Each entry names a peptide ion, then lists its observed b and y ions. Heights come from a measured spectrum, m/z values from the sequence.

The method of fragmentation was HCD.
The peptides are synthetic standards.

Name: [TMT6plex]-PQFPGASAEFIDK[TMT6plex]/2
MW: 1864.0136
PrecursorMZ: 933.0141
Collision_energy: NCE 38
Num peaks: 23
327.223 2 b1
376.276 100 y1
455.282 86 b2
491.303 22 y2
602.350 57 b3
604.387 12 y3
699.403 3 b4
751.455 15 y4
756.424 5 b5
827.461 8 b6
880.498 6 y5
914.493 6 b7
951.535 6 y6
985.530 5 b8
1038.567 7 y7
1109.604 3 y8
1114.573 9 b9
1166.625 4 y9
1261.641 5 b10
1263.678 26 y10
1374.725 3 b11
1410.747 4 y11
1489.752 7 b12

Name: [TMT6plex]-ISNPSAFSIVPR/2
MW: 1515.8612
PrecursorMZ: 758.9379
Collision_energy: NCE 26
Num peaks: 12
175.119 13 y1
272.172 42 y2
343.254 100 b1
371.240 10 y3
430.286 34 b2
484.324 5 y4
487.277 2 y9++
544.329 68 b3
571.356 8 y5
641.382 3 b4
718.425 8 y6
728.414 10 b5

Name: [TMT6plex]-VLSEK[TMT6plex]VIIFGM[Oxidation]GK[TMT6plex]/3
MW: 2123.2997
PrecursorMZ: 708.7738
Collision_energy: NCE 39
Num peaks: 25
329.239 31 b1
376.276 10 y1
433.297 27 y2
442.323 14 b2
508.331 36 b5++
529.355 6 b3
557.865 79 b6++
580.333 3 y3
614.407 100 b7++
637.354 9 y4
658.397 10 b4
670.950 65 b8++
733.962 2 y9++
744.484 20 b9++
772.994 11 b10++
784.422 10 y5
841.999 3 y11++
875.023 1 b12++
897.507 5 y6
898.541 5 y12++
1010.591 2 y7
1015.655 2 b5
1114.724 2 b6
1227.808 2 b7
1340.892 2 b8

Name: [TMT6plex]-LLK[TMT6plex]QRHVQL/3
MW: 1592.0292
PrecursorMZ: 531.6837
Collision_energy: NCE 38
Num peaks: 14
132.102 18 y1
260.160 36 y2
343.254 55 b1
407.302 45 b3++
456.338 18 b2
471.331 36 b4++
496.288 45 y4
549.382 100 b5++
569.356 36 y7++
617.911 55 b6++
625.898 64 y8++
667.445 36 b7++
731.475 18 b8++
780.448 18 y6

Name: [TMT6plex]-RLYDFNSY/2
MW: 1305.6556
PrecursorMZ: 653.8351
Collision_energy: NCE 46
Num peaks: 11
182.081 34 y1
269.113 8 y2
386.271 22 b1
389.226 100 b4++
462.761 4 b5++
499.355 7 b2
519.782 4 b6++
662.419 17 b3
777.446 43 b4
924.514 5 b5
1038.557 3 b6

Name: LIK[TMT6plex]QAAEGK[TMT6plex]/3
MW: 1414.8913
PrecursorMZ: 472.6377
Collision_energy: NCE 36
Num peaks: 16
217.152 2 y2++
227.175 15 b2
292.720 9 b3++
356.750 2 b4++
376.276 29 y1
392.268 3 b5++
433.297 85 y2
562.340 77 y3
584.433 34 b3
595.369 68 y7++
633.377 100 y4
651.911 4 y8++
704.414 33 y5
712.492 6 b4
783.529 2 b5
832.473 5 y6

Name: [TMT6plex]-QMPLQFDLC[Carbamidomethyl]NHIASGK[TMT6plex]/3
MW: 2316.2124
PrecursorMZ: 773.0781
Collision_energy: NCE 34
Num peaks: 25
120.081 3 Imm-F
358.229 17 b1
376.276 13 y1
421.258 9 y6++
433.297 15 y2
478.280 4 y7++
489.269 28 b2
520.329 33 y3
558.295 5 y8++
591.366 100 y4
614.837 12 y9++
699.406 12 b4
704.450 38 y5
807.392 21 b11++
827.465 15 b5
841.509 7 y6
863.934 8 b12++
899.453 5 b13++
914.982 5 y14++
955.552 4 y7
974.533 3 b6
1089.560 17 b7
1202.644 7 b8
1362.675 3 b9
1476.718 6 b10

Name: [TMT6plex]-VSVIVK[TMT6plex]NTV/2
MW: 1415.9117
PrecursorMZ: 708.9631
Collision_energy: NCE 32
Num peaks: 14
219.134 1 y2
329.239 100 b1
416.271 45 b2
515.339 60 b3
542.878 59 b6++
599.900 59 b7++
628.423 77 b4
650.424 79 b8++
690.435 52 y4
727.492 49 b5
789.503 46 y5
902.587 41 y6
1001.656 18 y7
1088.688 77 y8

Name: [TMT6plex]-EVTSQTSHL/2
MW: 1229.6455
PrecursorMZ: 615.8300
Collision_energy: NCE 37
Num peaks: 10
269.161 100 y2
356.193 23 y3
359.213 28 b1
458.281 26 b2
550.283 17 b8++
646.361 32 b4
774.419 71 b5
872.447 8 y8
875.467 58 b6
962.499 69 b7

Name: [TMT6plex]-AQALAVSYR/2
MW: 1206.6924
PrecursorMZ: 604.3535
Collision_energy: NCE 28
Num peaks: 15
175.119 100 y1
301.207 46 b1
338.182 11 y2
425.214 10 y3
429.266 31 b2
500.303 26 b3
524.283 10 y4
613.387 48 b4
684.424 68 b5
708.404 22 y6
779.441 25 y7
783.493 56 b6
870.525 34 b7
907.500 46 y8
1033.588 24 b8

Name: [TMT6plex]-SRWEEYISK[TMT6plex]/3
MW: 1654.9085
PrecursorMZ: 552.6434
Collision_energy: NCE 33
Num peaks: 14
237.155 13 b2++
376.276 29 y1
394.716 23 b4++
459.238 50 b5++
463.308 100 y2
473.303 2 b2
540.769 35 b6++
576.392 37 y3
597.311 24 b7++
640.827 11 b8++
739.455 25 y4
868.498 10 y5
1080.531 5 b6
1193.615 4 b7

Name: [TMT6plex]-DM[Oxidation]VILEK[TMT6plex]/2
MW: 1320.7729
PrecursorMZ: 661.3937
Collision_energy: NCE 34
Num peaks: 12
345.197 93 b1
376.276 97 y1
492.233 27 b2
505.318 58 y2
591.301 36 b3
618.402 100 y3
704.385 42 b4
731.486 82 y4
817.469 19 b5
830.555 36 y5
946.512 25 b6
977.590 11 y6

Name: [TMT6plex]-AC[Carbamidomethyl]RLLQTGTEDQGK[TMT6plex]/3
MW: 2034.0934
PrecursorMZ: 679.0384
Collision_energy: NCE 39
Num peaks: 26
301.207 21 b1
309.173 34 b3++
365.715 10 b4++
376.276 34 y1
422.257 14 b5++
433.297 100 y2
461.238 10 b2
486.287 24 b6++
536.810 10 b7++
561.356 97 y3
565.321 17 b8++
615.845 14 b9++
617.339 10 b3
676.383 48 y4
680.366 21 b10++
730.423 3 b4
737.880 83 b11++
801.909 7 b12++
805.425 17 y5
830.420 3 b13++
843.507 10 b5
867.954 3 y13++
906.473 10 y6
963.494 17 y7
971.566 7 b6
1064.542 10 y8

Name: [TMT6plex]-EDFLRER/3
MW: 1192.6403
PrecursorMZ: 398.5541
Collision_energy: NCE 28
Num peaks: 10
175.119 10 y1
287.177 1 y4++
304.162 4 y2
359.213 4 b1
360.711 100 y5++
418.225 6 y6++
445.750 4 b5++
474.240 49 b2
510.272 6 b6++
621.308 10 b3